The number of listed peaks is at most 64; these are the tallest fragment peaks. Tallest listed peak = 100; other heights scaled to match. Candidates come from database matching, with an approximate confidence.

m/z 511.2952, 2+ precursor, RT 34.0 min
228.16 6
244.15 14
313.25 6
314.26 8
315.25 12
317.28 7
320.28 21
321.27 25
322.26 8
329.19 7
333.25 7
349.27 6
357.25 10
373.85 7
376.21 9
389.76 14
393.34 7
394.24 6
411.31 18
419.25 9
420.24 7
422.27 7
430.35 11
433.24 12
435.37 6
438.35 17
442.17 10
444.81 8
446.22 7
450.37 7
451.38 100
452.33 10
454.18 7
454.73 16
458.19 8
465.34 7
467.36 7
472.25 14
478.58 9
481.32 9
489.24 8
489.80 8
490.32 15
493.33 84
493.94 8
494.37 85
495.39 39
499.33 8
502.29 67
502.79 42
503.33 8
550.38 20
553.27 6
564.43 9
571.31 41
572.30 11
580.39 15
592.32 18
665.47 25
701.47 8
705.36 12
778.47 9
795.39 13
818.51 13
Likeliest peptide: DGALDVK[+304.2071]
Reliability: 95%
PTMs: a TMTpro tag on K7; Molecular formula: C38[13C]7H77N9[15N]2O15; Calculated monoisotopic mass: 1020.5776 Da; Precursor error: -1.7 ppm; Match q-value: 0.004; Source protein: Inositol 1,4,5-triphosphate receptor associated 2 (IRAG2, Q12912); Location: 27-33; Observed mass: 1020.576 Da
Fragment annotation:
228.16 6 n/a
244.15 14 b3+
313.25 6 n/a
314.26 8 n/a
315.25 12 n/a
317.28 7 n/a
320.28 21 n/a
321.27 25 n/a
322.26 8 n/a
329.19 7 a4+
333.25 7 n/a
349.27 6 n/a
357.25 10 b4+
373.85 7 n/a
376.21 9 n/a
389.76 14 y4++
393.34 7 n/a
394.24 6 n/a
411.31 18 n/a
419.25 9 n/a
420.24 7 n/a
422.27 7 n/a
430.35 11 n/a
433.24 12 n/a
435.37 6 n/a
438.35 17 n/a
442.17 10 n/a
444.81 8 n/a
446.22 7 n/a
450.37 7 n/a
451.38 100 y1+
452.33 10 y1+ 13C
454.18 7 b5-H2O+
454.73 16 n/a
458.19 8 n/a
465.34 7 n/a
467.36 7 n/a
472.25 14 b5+
478.58 9 n/a
481.32 9 n/a
489.24 8 n/a
489.80 8 n/a
490.32 15 n/a
493.33 84 n/a
493.94 8 n/a
494.37 85 n/a
495.39 39 n/a
499.33 8 n/a
502.29 67 parent-H2O++
502.79 42 n/a
503.33 8 n/a
550.38 20 y2+
553.27 6 b6-H2O+
564.43 9 n/a
571.31 41 b6+
572.30 11 b6+ 13C
580.39 15 n/a
592.32 18 n/a
665.47 25 y3+
701.47 8 n/a
705.36 12 n/a
778.47 9 y4+
795.39 13 n/a
818.51 13 n/a

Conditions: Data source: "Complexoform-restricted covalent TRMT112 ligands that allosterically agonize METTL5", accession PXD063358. Sample origin: Homo sapiens. Experimental condition: strain: Ramos; material: cells; extract: streptavidin enrichment of probe-labelled proteins (protein-directed ABPP); method: TMT multiplex, MS3, Orbitrap; multiplexed conditions: DMSO or competitors FWG-1A, FWG-1B, FWG-2A, FWG-2B (50 µM, 3 h) followed by alkyne probes FWG-3A, FWG-3B, FWG-4A, FWG-4B (10 µM, 1 h); fraction: 03. Protease used: trypsin. Fragmentation: CID. Fragments were measured at unit resolution, so match them within 0.5 m/z.